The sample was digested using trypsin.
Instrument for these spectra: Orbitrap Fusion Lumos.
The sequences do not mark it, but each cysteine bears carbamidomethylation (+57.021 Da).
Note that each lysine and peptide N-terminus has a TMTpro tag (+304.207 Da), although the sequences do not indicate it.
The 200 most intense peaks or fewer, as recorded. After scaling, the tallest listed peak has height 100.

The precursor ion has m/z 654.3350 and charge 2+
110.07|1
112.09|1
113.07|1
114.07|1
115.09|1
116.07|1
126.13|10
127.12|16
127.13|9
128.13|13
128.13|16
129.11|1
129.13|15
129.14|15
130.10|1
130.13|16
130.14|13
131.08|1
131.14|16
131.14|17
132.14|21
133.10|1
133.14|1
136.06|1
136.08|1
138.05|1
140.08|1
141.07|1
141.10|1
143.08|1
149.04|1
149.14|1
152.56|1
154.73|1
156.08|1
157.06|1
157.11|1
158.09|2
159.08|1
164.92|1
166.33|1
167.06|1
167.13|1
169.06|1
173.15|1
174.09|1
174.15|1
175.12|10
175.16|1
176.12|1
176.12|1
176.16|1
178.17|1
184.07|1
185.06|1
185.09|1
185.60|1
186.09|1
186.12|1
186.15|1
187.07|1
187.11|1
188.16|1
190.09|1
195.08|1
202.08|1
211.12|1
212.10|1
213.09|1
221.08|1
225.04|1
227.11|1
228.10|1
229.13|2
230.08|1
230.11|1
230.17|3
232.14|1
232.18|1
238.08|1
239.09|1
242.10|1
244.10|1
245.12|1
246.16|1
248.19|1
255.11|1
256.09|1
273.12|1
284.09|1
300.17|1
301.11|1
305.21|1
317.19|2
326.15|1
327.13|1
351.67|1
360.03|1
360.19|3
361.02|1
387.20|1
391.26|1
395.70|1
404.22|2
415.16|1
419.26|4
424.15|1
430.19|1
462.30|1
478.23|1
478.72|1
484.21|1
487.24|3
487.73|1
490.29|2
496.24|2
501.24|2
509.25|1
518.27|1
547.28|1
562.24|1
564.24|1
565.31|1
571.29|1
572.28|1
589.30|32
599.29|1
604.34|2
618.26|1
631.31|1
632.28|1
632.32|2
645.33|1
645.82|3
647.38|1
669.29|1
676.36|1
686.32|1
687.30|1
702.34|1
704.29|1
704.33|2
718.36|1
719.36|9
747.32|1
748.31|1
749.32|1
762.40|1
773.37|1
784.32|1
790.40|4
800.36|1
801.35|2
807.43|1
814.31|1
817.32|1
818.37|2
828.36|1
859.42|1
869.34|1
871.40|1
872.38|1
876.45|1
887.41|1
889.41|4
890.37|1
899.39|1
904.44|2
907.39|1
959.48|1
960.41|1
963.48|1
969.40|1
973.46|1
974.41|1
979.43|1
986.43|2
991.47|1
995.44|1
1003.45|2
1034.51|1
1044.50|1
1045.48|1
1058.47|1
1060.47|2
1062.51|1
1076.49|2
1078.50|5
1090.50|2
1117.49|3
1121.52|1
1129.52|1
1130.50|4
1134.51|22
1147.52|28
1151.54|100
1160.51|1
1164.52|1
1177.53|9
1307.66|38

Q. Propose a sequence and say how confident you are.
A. NANDANSAAR - confident

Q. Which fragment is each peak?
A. 112.09 is Imm-R-NH3, 126.13 is reporter ion, 127.12 is reporter ion, 127.13 is reporter ion, 128.13 is reporter ion, 128.13 is reporter ion, 129.11 is Imm-R, 129.13 is reporter ion, 129.14 is reporter ion, 130.13 is reporter ion, 130.14 is reporter ion, 131.14 is reporter ion, 131.14 is reporter ion, 132.14 is reporter ion, 133.14 is reporter ion, 157.11 is y1-H2O, 158.09 is y1-NH3, 175.12 is y1, 176.12 is y1 isotope, 212.10 is int(SAA-H2O), 229.13 is y2-NH3, 230.11 is int(SAA), 246.16 is y2, 255.11 is int(ANS-H2O), 273.12 is int(ANS), 300.17 is y3-NH3, 301.11 is int(AND), 305.21 is tag ion, 317.19 is y3, 387.20 is y4-NH3, 391.26 is a1, 404.22 is y4, 415.16 is int(NDAN), 419.26 is b1, 462.30 is a2, 490.29 is b2, 501.24 is y5-NH3, 518.27 is y5, 571.29 is y6-H2O, 572.28 is y6-NH3, 589.30 is y6, 604.34 is b3, 645.33 is parent-H2O++, 645.82 is parent-NH3++, 686.32 is y7-H2O, 687.30 is y7-NH3, 702.34 is b4-NH3, 704.33 is y7, 719.36 is b4, 762.40 is a5, 773.37 is b5-NH3, 790.40 is b5, 800.36 is y8-H2O, 801.35 is y8-NH3, 818.37 is y8, 871.40 is y9-H2O, 872.38 is y9-NH3, 876.45 is a6, 887.41 is b6-NH3, 889.41 is y9, 904.44 is b6, 963.48 is a7, 973.46 is b7-H2O, 991.47 is b7, 1034.51 is a8, 1044.50 is b8-H2O, 1045.48 is b8-NH3, 1062.51 is b8, 1307.66 is parent

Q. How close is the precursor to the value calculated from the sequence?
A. A theoretical m/z of 654.3348 puts the error at +0.3 ppm.